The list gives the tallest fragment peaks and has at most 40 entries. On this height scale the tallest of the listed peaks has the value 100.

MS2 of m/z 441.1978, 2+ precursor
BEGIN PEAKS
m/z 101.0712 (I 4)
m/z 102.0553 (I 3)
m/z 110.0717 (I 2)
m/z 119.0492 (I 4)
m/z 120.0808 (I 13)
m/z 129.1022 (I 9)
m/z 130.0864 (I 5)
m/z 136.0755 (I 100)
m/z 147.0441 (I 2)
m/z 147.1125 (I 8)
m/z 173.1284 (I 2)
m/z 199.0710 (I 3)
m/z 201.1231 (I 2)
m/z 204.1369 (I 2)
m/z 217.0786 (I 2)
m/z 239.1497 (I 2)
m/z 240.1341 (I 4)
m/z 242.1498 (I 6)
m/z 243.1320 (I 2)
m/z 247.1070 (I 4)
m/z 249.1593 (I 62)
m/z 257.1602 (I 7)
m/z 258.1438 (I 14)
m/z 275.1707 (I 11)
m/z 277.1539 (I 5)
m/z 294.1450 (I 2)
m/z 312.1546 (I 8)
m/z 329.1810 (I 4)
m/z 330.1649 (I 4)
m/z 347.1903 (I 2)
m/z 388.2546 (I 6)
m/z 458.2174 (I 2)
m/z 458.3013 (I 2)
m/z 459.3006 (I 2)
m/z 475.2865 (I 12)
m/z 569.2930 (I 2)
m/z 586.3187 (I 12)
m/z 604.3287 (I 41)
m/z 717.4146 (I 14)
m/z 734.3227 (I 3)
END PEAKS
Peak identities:
  258.1438 y2-H2O
  120.0808 Imm-F
  129.1022 y1-H2O
  147.1125 y1
  130.0864 y1-NH3
  102.0553 Imm-E
  734.3227 y6
Peptide: FDVEDEK
Posterior probability: 90%
Calculated mass: 880.3814 Da | Error: -0.4 ppm | Explained intensity: 14% | Neutral mass: 880.381 Da | Stretches of unproven order: D2-E6

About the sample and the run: Enzymatic digestion was performed using trypsin. Peptides were fragmented with HCD.